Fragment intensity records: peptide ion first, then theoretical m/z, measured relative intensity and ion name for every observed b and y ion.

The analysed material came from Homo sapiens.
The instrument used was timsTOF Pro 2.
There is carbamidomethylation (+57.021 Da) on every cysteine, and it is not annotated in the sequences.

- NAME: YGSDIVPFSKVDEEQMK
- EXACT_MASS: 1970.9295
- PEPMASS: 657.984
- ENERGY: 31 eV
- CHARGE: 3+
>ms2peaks
1437.690; 386 b13
1337.641; 965 y11
1240.588; 927 y10
1094.552; 1660 b10
1093.519; 850 y9
904.940; 463 y16++
878.392; 927 y7
876.430; 1583 y15++
847.899; 1120 b15++
832.914; 1081 y14++
779.324; 425 y6
775.400; 463 y13++
732.356; 1699 b7
719.348; 3281 b13++
718.858; 2162 y12++
669.324; 10000 y11++
664.297; 965 y5
635.304; 2935 b6
620.798; 965 y10++
547.263; 2240 y9++
536.235; 425 b5
535.254; 2046 y4
423.151; 1506 b4
406.212; 386 y3
308.124; 1776 b3
278.153; 1737 y2
221.092; 2588 b2
$$$$

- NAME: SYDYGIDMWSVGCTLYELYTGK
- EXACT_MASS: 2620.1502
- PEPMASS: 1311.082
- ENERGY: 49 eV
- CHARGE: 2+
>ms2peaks
1676.799; 2142 y14
1490.720; 1786 y13
1403.688; 10000 y12
1317.546; 3750 b11
1304.619; 3750 y11
1247.598; 6069 y10
1218.477; 4822 b10
1131.445; 4465 b9
814.325; 5000 b7
699.298; 5181 b6
586.214; 8037 b5
581.329; 9463 y5
468.245; 10000 y4
366.130; 4644 b3
305.182; 10000 y3
$$$$

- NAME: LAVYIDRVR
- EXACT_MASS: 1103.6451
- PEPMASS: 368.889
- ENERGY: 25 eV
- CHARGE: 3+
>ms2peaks
821.463; 3381 y6
658.399; 6323 y5
545.315; 10000 y4
496.288; 7500 y8++
460.769; 2942 y7++
430.288; 1912 y3
411.235; 1471 y6++
329.703; 9854 y5++
$$$$

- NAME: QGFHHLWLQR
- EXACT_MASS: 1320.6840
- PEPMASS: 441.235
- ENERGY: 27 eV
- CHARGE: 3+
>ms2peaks
852.484; 970 y6
715.425; 4402 y5
602.341; 4180 y4
495.275; 2910 y7++
426.746; 3284 y6++
416.262; 10000 y3
303.178; 3657 y2
$$$$

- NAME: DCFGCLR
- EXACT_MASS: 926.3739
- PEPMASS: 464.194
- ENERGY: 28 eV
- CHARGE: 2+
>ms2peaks
812.354; 1175 y6
652.324; 10000 y5
505.255; 6445 y4
448.234; 2578 y3
288.203; 1204 y2
276.065; 344 b2
$$$$

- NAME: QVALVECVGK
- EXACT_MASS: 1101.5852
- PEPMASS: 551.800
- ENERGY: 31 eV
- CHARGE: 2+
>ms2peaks
974.534; 6802 y9
875.466; 1000 y8
804.428; 4800 y7
691.344; 5898 y6
592.276; 10000 y5
511.324; 5801 b5
463.233; 1300 y4
303.203; 2300 y3
299.171; 5801 b3
$$$$